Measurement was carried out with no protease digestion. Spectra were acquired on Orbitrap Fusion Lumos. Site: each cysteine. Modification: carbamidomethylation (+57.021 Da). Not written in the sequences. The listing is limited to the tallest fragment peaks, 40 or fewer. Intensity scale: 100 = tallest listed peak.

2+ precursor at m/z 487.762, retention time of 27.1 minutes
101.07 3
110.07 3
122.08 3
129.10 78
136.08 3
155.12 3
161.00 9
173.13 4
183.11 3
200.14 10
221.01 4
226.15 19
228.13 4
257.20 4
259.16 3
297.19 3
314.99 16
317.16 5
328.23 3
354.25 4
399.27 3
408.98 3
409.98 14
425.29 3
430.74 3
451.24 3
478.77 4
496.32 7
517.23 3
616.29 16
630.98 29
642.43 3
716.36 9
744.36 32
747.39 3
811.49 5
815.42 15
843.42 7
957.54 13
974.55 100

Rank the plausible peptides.
GAVNHHQVL
Probability correct: 0.90
Runners-up: nothing close

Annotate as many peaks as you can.
744.36,b7
616.29,b6
815.42,a8
200.14,a3
716.36,a7
843.42,b8
228.13,b3
101.07,a2
110.07,immonium H
747.39,y6

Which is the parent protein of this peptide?
Tetraspanin-31 (TSPAN31, Q12999, Homo sapiens), residues 66 to 74.